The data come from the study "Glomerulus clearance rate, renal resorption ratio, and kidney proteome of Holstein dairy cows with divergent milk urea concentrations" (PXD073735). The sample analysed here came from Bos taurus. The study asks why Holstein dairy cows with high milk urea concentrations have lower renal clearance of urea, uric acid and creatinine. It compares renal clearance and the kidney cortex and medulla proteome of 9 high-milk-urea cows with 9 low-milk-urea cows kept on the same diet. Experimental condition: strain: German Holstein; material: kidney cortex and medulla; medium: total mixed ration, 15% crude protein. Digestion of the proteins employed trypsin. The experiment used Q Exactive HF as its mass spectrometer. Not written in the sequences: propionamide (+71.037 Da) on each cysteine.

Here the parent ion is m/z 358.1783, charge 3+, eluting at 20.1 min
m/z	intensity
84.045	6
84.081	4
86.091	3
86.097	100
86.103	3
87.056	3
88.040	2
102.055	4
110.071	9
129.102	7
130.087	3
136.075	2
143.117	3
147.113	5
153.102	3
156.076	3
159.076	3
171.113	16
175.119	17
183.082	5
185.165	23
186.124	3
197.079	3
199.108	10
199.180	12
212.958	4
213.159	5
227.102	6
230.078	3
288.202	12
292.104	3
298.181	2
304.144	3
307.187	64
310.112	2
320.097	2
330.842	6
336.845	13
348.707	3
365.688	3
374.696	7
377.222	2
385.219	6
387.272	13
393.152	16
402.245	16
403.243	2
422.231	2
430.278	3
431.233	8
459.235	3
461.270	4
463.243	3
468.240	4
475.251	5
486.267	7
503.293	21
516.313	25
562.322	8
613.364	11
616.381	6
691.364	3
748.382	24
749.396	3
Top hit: M[Oxidation]GDHLTNLR
Conf.: very high, 99%
Competing matches: -
Molecular formula: C43H73N15O15S
Calculated monoisotopic mass: 1071.5131 Da
Explained intensity: 40%
Backbone bonds with an ion: 7 of 8
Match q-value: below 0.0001
Measured neutral mass: 1071.513 Da
Explained peaks:
86.097	imm(L/I)
503.293	y4
175.119	y1
402.245	y3
393.152	b4-CH4SO
336.845	precursor-CH4SO+++
288.202	y2
110.071	imm(H)
486.267	y4-NH3
616.381	y5
385.219	y3-NH3
87.056	imm(N)
463.243	y8++
88.040	imm(D)
310.112	internal GDH
377.222	y6++